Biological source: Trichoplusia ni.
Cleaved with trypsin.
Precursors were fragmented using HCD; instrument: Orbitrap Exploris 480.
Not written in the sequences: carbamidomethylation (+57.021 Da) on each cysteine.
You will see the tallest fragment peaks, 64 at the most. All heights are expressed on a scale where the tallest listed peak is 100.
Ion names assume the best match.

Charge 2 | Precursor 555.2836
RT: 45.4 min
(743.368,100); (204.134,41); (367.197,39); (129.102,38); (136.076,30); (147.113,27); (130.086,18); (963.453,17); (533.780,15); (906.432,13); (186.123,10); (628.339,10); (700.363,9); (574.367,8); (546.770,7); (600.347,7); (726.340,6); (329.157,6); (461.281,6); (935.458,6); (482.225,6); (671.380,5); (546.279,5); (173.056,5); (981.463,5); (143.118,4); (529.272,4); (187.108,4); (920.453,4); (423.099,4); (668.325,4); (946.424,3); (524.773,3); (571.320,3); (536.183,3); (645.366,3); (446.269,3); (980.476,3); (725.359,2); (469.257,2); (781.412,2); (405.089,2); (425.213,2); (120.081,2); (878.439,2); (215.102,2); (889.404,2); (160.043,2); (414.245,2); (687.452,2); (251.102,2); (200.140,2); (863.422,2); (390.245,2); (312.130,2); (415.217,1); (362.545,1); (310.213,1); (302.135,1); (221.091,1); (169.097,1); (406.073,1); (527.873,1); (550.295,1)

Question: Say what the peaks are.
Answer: 147.113 y1 +K | 204.134 y2 +G | 367.197 y3 +Y | 482.225 y4 +D | 668.325 y6 +SV | 781.412 y7 +L | 469.257 y8^2 +R | 173.056 b1 +[Carbamyl]-E | 329.157 b2 +R | 529.272 b4 +LS | 628.339 b5 +V | 743.368 b6 +D | 906.432 b7 +Y | 963.453 b8 +G | 129.102 y1-H2O | 130.086 y1-NH3 | 186.123 y2-H2O | 187.108 y2-NH3 | 312.130 b2-NH3 | 425.213 b3-NH3 | 725.359 b6-H2O | 726.340 b6-NH3 | 889.404 b7-NH3 | 946.424 b8-NH3 | 414.245 a3 | 600.347 a5 | 878.439 a7 | 935.458 a8 | 546.279 precursor-H2O^2 | 546.770 precursor-NH3^2 | 215.102 internal VD | 221.091 internal YG | 302.135 internal SVD | 415.217 internal LSVD | 136.076 imm Y

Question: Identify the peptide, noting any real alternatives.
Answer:
- [Carbamyl]-ERLSVDYGK - 90%

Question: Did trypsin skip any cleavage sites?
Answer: No cut occurred after R2, so the count is 1.